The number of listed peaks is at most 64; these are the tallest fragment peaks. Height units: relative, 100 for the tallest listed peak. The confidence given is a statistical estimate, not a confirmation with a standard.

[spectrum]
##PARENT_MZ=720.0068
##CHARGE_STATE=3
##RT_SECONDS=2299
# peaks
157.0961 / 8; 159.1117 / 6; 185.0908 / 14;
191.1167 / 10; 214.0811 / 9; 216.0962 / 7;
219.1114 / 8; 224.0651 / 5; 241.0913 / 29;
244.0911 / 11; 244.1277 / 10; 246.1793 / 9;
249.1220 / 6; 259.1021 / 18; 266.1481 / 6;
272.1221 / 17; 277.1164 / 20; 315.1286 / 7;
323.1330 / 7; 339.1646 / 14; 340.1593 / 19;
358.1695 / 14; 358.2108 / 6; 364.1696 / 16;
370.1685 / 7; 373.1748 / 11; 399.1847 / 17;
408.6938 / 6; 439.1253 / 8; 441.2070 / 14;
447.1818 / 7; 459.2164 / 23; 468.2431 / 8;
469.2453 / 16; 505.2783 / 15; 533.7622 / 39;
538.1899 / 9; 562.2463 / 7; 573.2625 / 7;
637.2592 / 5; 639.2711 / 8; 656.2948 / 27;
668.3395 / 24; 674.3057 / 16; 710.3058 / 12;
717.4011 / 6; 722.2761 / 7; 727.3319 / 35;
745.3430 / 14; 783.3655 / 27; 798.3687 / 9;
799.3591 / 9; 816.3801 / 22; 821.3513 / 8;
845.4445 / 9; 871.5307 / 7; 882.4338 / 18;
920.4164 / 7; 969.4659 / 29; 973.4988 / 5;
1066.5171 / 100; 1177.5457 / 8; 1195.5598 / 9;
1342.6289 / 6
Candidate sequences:
  [Carbamidomethyl]-NSVTGGTAAFEPSVDYC[Carbamidomethyl]VVK: favoured, 75%
  none of these: outside chance, 25%
Measured neutral mass: 2156.999 Da
Labelled peaks: 157.10 is int. PS-CO | 185.09 is int. PS | 191.12 is int. AF-CO | 216.10 is int. TGG | 219.11 is int. AF | 241.09 is b2-H2O | 244.13 is int. TAA | 246.18 is y2 | 249.12 is int. FE-CO | 259.10 is b2 | 277.12 is int. FE | 340.16 is b3-H2O | 358.17 is b3 | 399.18 is int. PSVD | 439.13 is int. DYC[Carbamidomethyl] | 441.21 is b4-H2O | 459.22 is b4 | 505.28 is y4 | 533.76 is y9 2+ | 538.19 is int. VDYC[Carbamidomethyl] | 562.25 is int. PSVDY | 573.26 is b6 | 656.29 is b7-H2O | 668.34 is y5 | 674.31 is b7 | 722.28 is int. PSVDYC[Carbamidomethyl] | 727.33 is b8-H2O | 745.34 is b8 | 783.37 is y6 | 798.37 is b9-H2O | 799.36 is b9-NH3 | 816.38 is b9 | 882.43 is y7 | 969.47 is y8 | 1066.52 is y9 | 1177.55 is y10-H2O | 1195.56 is y10 | 1342.63 is y11

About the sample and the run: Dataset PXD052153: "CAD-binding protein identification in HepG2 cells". The biological source of the sample is Homo sapiens. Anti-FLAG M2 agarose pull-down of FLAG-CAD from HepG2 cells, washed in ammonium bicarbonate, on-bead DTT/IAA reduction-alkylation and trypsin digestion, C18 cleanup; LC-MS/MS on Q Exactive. Peptides were generated by digestion with trypsin. Precursors were fragmented using HCD; instrument: Q Exactive.